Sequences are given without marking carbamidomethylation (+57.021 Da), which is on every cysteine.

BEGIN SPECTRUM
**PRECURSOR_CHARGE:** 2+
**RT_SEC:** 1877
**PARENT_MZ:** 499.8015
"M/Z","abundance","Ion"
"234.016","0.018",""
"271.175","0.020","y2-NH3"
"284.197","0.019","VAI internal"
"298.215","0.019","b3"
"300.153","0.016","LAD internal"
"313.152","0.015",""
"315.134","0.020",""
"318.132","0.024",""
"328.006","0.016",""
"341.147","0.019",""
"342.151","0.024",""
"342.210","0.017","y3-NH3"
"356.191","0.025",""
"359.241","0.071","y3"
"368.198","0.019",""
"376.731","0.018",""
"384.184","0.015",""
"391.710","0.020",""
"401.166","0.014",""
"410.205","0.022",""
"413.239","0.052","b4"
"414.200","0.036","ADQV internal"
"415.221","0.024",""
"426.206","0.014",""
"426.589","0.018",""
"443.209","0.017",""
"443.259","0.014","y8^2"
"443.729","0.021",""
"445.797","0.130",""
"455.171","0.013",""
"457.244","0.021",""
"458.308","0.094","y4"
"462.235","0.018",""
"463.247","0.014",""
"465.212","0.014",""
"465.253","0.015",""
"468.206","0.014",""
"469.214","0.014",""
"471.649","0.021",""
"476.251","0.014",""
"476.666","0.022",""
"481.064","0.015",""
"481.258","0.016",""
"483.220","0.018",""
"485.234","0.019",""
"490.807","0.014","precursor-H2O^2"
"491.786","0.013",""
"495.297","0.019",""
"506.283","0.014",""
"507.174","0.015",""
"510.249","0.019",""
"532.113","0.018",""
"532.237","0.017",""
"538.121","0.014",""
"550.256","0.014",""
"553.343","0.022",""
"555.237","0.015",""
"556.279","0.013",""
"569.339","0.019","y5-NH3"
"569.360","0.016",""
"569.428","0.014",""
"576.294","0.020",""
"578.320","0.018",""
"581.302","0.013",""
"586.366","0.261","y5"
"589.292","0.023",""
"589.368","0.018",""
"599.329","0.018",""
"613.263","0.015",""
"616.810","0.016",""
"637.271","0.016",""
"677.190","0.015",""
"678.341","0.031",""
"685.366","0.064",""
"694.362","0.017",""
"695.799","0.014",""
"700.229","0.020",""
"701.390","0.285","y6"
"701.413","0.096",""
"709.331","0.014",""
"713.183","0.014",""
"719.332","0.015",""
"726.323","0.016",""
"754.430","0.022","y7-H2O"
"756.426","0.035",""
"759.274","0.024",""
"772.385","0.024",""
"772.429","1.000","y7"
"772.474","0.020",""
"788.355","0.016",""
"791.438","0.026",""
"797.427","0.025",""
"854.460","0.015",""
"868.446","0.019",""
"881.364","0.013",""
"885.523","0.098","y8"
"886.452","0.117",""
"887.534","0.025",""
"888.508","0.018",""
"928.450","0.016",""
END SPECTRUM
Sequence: LLADQVAIR - high, 99%
Elemental formula: C44H79N13O13; Calculated monoisotopic mass: 997.5920 Da; Bond coverage: 6 of 8; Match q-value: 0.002; Source protein: Aspartate--tRNA(Asp/Asn) ligase (aspS, Q9A734); Observed mass: 997.588 Da; Stretches of unproven order: A7-R9

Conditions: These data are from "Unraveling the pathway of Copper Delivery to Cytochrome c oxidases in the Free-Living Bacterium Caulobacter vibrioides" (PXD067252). The sample was obtained from Caulobacter vibrioides NA1000. The sample: strain: NA1000; material: whole cells. Digested with trypsin. The measurements were made on timsTOF Pro.